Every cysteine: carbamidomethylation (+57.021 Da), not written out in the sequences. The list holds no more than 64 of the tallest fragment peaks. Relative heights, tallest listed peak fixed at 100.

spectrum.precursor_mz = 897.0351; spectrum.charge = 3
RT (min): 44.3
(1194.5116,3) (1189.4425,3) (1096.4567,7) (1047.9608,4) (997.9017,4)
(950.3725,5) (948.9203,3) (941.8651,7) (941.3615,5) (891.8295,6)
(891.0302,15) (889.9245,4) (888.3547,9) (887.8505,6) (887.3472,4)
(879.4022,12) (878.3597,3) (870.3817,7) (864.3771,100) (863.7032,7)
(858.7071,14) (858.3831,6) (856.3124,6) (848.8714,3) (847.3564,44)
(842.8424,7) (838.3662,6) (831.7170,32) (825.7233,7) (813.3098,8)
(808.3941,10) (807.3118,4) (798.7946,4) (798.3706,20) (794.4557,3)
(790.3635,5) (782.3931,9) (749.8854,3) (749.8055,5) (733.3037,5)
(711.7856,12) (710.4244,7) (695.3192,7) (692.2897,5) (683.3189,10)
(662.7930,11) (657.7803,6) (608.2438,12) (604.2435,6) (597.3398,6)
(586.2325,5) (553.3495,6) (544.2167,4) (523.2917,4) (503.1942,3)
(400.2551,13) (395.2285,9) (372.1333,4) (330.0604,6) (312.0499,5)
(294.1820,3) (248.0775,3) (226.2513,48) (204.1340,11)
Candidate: AGESSHEDHHQVS[Phospho]DDAVLGAS[Phospho]PVGK
Probability correct: 0.99
Other contenders: none
PTMs: phosphorylation on S13 and phosphorylation on S21
Chemical formula: C104H163N33O47P2
Monoisotopic mass: 2688.0854 Da
Share of listed intensity explained: 45%
Bonds covered: 12 of 24
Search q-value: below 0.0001
Order not shown by the fragments: A1-D8, S13-D14, G19-S21, P22-V23, G24-K25
Peak identities: y2 (204.1340), y4 (400.2551), y7 (695.3192), y8 (808.3941), y16(2+) (870.3817), b8 (813.3098), b9 (950.3725), b10(2+) (544.2167), b11(2+) (608.2438), b12(2+) (657.7803), b14(2+) (798.7946), b15(2+) (856.3124), b16(2+) (891.8295), b17(2+) (941.3615), b18(2+) (997.9017), y7-H3PO4 (597.3398), y8-H3PO4 (710.4244), y17-H3PO4(2+) (889.9245), b13-H3PO4(2+) (692.2897), b14-H3PO4(2+) (749.8055), b15-H3PO4(2+) (807.3118), b16-H3PO4(2+) (842.8424), b18-H3PO4(2+) (948.9203), b21-H3PO4(2+) (1096.4567), b23-H3PO4(2+) (1194.5116), precursor-H3PO4(3+) (864.3771), precursor-H2O(3+) (891.0302), b17(2+)+i (941.8651)

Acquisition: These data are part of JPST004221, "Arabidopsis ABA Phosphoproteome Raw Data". The analysed material came from Arabidopsis thaliana. Experimental condition: strain: Col-0; genotype: wild type; material: root; treatment: abscisic acid (ABA); dose: 50 µM; time: 0 min; extract: phosphopeptide enrichment (HAMMOC). Digestion of the proteins employed trypsin. Instrument = Q Exactive; fragmentation = HCD.